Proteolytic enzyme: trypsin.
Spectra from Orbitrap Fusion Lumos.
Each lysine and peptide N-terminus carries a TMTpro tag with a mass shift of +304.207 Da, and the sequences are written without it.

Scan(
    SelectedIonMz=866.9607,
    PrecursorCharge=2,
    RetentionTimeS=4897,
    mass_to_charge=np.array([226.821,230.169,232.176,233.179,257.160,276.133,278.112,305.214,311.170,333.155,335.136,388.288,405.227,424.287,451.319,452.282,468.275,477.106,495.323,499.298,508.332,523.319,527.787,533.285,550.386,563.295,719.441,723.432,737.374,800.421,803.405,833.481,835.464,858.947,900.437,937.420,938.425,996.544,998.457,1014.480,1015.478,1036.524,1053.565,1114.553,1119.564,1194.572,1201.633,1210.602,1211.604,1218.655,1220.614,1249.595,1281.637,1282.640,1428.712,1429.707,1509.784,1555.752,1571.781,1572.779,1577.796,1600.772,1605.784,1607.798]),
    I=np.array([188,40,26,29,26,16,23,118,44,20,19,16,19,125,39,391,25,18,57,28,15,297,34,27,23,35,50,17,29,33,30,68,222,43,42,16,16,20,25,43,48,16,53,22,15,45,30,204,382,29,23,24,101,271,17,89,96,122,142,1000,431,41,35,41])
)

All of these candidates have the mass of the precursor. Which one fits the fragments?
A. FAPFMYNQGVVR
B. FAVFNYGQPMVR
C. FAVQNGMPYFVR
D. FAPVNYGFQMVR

Chosen: D (FAPVNYGFQMVR).

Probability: 99%
Annotated peaks: 452.282 is b1; 523.319 is b2; 1210.602 is y10; 424.287 is a1; 305.214 is intact tag; 1281.637 is y11; 833.481 is b5; 495.323 is a2; 1053.565 is b7; 719.441 is b4; 1015.478 is y8 M+1; 311.170 is internal PVN; 1014.480 is y8; 900.437 is y7; 737.374 is y6; 533.285 is y4; 257.160 is y2-NH3; 333.155 is internal GFQ; 996.544 is b6; 405.227 is y3; 335.136 is internal NYG